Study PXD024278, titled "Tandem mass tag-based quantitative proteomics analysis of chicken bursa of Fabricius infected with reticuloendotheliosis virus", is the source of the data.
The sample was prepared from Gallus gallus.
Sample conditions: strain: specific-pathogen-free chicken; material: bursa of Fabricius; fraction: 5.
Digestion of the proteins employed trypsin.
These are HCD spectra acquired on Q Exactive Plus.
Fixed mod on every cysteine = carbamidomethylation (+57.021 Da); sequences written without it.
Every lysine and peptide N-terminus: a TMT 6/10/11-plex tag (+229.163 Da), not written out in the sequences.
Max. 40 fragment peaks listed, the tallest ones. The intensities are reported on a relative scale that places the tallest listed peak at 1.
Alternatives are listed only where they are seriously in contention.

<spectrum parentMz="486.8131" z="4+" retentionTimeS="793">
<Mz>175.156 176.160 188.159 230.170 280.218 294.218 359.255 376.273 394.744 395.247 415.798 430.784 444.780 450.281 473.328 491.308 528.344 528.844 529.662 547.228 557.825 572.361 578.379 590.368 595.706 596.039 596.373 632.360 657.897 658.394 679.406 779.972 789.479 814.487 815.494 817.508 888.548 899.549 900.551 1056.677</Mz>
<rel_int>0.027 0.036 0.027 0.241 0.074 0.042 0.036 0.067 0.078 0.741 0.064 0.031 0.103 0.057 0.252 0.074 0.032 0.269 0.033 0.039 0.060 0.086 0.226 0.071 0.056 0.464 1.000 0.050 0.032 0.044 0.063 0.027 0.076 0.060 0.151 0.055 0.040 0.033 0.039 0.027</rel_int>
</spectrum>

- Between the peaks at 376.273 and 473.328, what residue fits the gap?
  Observed 97.055, residue mass 97.053, matched to proline (P).

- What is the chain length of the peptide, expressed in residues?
  Its length is 9 residues.

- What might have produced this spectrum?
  {"KSDVPEKPK": "confident"}

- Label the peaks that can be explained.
  230.170 = cleaved tag | 294.218 = b1++ | 359.255 = y1-NH3 | 376.273 = y1 | 395.247 = b3++ | 415.798 = y3++ | 444.780 = b4++ | 473.328 = y2 | 491.308 = b7+++ | 528.844 = y5++ | 557.825 = b6++ | 578.379 = y6++ | 679.406 = y8++ | 789.479 = b3 | 888.548 = b4 | 1056.677 = y5

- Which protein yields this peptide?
  Nucleolar transcription factor 1 (UBTF, A0A8V1A889), residues 166 to 174.

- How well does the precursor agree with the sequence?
  That is an error of +0.3 ppm, since the calculated m/z is 486.8129.

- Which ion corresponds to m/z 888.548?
  The ion at m/z 888.548 is b4, corresponding to the first 4 residues (KSDV), charge 1+.

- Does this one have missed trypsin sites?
  It contains 1, located after K1.